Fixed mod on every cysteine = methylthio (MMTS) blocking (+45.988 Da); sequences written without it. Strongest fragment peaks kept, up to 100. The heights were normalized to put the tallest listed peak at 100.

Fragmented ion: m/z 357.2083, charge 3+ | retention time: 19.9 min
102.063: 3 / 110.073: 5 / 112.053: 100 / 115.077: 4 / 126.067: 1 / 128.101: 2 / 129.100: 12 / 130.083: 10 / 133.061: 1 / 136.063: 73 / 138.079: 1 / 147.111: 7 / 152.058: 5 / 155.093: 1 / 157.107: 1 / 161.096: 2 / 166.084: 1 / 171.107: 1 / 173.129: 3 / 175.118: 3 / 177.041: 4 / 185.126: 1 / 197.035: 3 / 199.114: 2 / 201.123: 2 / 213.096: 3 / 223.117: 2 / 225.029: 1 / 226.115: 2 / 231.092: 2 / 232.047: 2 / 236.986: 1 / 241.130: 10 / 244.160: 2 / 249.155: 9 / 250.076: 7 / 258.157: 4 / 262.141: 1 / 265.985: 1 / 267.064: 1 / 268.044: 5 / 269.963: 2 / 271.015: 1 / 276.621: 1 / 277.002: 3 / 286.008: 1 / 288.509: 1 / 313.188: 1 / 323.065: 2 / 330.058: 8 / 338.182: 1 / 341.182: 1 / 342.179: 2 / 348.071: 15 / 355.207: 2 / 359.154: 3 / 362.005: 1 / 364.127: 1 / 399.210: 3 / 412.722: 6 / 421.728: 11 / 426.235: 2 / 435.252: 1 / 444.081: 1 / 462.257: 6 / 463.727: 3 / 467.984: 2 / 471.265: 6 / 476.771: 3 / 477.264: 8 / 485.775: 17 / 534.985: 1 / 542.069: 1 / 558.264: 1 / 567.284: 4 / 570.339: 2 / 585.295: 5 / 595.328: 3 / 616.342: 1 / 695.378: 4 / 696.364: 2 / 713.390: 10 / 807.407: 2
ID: VTRPTRPDK, 0.90
Matched intensity: 15% | Backbone bonds with an ion: 6 of 8 | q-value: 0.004 | Observed mass: 1068.603 Da
Peaks accounted for: 147.111 -> y1, 173.129 -> a2, 201.123 -> b2, 262.141 -> y2, 341.182 -> y3-H2O, 435.252 -> y7++, 462.257 -> b8++, 476.771 -> y8-H2O++, 477.264 -> y8-NH3++, 485.775 -> y8++, 616.342 -> y5, 695.378 -> y6-H2O, 696.364 -> y6-NH3, 713.390 -> y6

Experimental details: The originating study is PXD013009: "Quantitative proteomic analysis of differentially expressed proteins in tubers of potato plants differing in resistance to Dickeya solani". Source organism: Solanum tuberosum. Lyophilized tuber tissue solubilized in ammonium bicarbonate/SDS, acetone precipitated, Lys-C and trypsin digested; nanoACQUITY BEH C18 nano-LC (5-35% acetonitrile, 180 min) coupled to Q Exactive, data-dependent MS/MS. Experimental condition: material: tuber tissue. The proteins were cleaved with trypsin. For these measurements the instrument was Q Exactive.